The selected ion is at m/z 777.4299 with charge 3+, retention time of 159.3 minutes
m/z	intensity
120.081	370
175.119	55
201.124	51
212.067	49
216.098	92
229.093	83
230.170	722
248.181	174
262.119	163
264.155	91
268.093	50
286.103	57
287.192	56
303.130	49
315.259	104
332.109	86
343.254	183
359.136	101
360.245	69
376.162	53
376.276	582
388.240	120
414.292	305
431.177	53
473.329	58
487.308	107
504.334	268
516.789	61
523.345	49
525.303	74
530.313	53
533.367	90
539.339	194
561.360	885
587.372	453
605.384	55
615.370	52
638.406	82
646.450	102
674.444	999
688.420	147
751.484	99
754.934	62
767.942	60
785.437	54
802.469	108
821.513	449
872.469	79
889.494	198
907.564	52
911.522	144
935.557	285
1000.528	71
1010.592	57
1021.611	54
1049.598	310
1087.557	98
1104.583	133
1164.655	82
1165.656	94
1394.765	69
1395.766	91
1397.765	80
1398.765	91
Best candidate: (+229.16)-IAFIFNNLSQSNM(+15.99)TQK(+229.16), fairly high
Chemical formula: C98[13C]8H170N24[15N]2O30S
Theoretical neutral mass: 2329.2506 Da
Precursor mass error: +7.4 ppm
Cleavages seen: 10 of 15
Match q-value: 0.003
From protein: CCR4-NOT transcription complex subunit 1 (CNOT1, A5YKK6)
Position in protein: 1099-1114
Species: Homo sapiens
Observed mass: 2329.268 Da
Order not shown by the fragments: L8-M13
Peaks accounted for: 120.081 immonium F, 201.124 int LS, 216.098 int SQ, 229.093 int NN, 230.170 tag ion, 262.119 int FN, 303.130 int SQS, 315.259 a1, 343.254 b1, 376.162 int FNN, 376.276 y1, 414.292 b2, 487.308 y2-NH3, 504.334 y2, 533.367 a3, 561.360 b3, 587.372 y3-H2O, 605.384 y3, 646.450 a4, 674.444 b4, 688.420 y4-CH4SO, 821.513 b5, 889.494 y6-CH4SO, 907.564 a6, 935.557 b6, 1021.611 a7, 1049.598 b7, 1104.583 y8-CH4SO

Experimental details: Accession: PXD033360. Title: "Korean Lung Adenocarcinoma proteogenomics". The material is from Homo sapiens. Cryo-pulverized tissue lysed in 8 M urea, reduced, alkylated, LysC/trypsin digested, TMT 10-plex labelled, high-pH reversed-phase fractionated (24 fractions), nanoLC C18 50 cm, 180 min gradient, Q Exactive DDA HCD. Conditions of this sample: material: lung tissue; clinical group: never-smoker lung adenocarcinoma without EGFR or ALK alteration; extract: tryptic peptides, high-pH reversed-phase fraction, global proteome; fraction: 14. The sample was digested using trypsin. Precursors were fragmented using HCD; instrument: Q Exactive.